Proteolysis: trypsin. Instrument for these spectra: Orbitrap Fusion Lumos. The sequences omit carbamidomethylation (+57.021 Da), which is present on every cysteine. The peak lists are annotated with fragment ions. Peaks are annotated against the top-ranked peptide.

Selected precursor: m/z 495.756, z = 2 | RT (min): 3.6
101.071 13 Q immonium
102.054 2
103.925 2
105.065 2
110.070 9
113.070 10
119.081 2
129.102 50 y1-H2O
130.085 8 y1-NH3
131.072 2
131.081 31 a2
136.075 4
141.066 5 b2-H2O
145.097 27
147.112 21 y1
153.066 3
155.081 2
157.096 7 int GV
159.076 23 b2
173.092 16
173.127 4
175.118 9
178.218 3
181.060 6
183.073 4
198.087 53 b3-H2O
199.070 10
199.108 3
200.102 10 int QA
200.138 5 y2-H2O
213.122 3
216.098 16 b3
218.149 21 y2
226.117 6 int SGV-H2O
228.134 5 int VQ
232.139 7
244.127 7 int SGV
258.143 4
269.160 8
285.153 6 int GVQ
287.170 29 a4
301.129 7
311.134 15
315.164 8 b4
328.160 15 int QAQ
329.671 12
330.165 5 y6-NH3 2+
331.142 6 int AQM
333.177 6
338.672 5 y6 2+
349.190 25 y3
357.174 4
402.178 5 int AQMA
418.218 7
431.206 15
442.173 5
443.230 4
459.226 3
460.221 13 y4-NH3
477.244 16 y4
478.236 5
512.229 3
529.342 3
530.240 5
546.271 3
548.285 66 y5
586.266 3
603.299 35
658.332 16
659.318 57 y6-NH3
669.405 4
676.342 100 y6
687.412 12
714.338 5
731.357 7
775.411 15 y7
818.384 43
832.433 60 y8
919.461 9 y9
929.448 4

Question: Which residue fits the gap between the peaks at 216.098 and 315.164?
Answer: They sit 99.066 apart, and that matches valine (V) (residue mass 99.068).

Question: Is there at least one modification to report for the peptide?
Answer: No, none.

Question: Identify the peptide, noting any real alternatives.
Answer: ASGVQAQMAK, 99%

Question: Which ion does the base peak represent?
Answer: m/z 676.342 represents y6, namely the last 6 residues (QAQMAK), charge 1+.

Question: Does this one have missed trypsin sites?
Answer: Zero.

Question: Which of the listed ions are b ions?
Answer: b2, b3 and b4.